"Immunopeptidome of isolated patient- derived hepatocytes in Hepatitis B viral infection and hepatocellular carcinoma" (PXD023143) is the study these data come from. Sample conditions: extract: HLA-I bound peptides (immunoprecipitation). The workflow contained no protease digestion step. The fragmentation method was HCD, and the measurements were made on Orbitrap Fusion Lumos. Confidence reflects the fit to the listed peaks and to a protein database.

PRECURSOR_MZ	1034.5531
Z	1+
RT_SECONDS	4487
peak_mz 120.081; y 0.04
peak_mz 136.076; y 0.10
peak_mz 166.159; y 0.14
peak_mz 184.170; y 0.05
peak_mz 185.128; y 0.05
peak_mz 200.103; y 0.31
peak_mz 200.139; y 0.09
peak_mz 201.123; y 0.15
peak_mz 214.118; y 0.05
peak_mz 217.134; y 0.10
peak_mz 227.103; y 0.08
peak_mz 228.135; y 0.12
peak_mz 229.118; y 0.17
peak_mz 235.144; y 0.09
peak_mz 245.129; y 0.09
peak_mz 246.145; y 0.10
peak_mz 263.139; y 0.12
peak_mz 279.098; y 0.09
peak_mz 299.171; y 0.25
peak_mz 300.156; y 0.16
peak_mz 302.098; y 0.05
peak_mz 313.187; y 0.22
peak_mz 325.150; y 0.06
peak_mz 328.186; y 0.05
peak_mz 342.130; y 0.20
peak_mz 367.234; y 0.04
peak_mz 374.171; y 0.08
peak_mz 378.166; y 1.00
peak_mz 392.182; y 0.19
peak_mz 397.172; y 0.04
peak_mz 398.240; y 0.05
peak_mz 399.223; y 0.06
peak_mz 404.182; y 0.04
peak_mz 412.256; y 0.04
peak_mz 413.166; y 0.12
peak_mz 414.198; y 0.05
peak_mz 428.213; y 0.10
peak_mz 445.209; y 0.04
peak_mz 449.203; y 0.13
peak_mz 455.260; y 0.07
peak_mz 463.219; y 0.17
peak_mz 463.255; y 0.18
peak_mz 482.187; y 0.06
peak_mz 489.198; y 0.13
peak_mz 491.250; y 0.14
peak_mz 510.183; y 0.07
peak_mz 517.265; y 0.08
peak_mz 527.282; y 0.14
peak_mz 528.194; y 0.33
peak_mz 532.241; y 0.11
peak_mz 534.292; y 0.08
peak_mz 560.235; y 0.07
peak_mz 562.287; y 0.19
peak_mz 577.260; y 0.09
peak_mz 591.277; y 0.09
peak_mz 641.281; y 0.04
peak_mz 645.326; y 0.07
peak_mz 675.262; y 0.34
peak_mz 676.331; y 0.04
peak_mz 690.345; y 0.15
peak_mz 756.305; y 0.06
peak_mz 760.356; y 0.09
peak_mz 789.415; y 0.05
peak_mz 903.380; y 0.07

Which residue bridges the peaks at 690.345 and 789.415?
With a residue mass of 99.068, valine (V) matches the gap of 99.070.

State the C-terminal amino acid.
L/I = leucine or isoleucine.

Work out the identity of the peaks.
y2 +NL 246.15 | b2 +VY 263.14 | b3 +D 378.17 | b4 +I 491.25 | b5 +A 562.29 | b6 +Q 690.35 | b7 +V 789.42 | y2-H2O 228.14 | y4-H2O 455.26 | y5-NH3 527.28 | a2 235.14 | a4 463.26 | a5 534.29 | AQV internal 299.17 | DIA internal 300.16 | IAQ internal 313.19 | YDI internal 392.18 | IAQV internal 412.26 | DIAQ internal 428.21 | YDIA internal 463.22 | immonium Y 136.08

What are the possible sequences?
VYDIAQVNL - almost certain
Probable co-eluting peptide: FPEDADIDL (1+), giving b2 245.13 | b3 374.17 | b4 489.20 | b5 560.24 | b6 675.26